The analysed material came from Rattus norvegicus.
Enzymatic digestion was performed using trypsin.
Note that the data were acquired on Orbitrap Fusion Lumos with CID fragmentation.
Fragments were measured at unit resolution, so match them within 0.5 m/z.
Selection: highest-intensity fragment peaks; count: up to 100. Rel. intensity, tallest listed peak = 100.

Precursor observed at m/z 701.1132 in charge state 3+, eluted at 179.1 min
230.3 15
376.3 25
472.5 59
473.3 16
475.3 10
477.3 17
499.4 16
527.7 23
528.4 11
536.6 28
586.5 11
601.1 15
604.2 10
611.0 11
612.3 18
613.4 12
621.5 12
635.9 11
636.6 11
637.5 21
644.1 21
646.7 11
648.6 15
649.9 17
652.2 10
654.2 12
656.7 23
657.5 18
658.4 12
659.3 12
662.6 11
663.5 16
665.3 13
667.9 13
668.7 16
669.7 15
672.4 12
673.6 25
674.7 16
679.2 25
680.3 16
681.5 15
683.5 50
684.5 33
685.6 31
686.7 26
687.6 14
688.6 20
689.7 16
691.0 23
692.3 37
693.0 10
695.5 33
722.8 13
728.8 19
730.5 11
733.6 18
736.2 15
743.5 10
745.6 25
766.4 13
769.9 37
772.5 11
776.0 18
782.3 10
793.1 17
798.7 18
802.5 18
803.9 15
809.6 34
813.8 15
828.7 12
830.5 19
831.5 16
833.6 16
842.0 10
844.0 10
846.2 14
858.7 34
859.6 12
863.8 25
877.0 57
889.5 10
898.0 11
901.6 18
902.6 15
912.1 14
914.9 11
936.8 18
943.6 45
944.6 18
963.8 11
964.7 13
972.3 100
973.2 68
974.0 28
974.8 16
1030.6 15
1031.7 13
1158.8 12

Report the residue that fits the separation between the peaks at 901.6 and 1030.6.
The match is glutamate (E): gap 129.0, residue mass 129.0.

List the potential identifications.
(tmt)-GVLLAFAEQPIK(tmt)K(tmt)
How sure: 99%

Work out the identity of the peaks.
472.5 [y4^2], 683.5 [b5], 943.6 [y4], 858.7 [y11^2], 695.5 [prec-H2O^3], 745.6 [y9^2], 376.3 [y1], 863.8 [b12^2], 830.5 [b6], 944.6 [y4+i], 901.6 [b7], 733.6 [y2], 499.4 [b3], 1030.6 [b8], 601.1 [y6^2], 1158.8 [b9], 636.6 [y7^2]

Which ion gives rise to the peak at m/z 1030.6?
Ion: b8. m/z: 1030.6. Corresponds to the first 8 residues (GVLLAFAE), charge 1+.

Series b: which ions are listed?
b3, b5, b6, b7, b8, b9 and b12.

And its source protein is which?
FGGY carbohydrate kinase domain-containing protein (Fggy, F1LSP9), residues 62 to 74.

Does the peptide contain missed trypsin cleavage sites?
1 (after K12).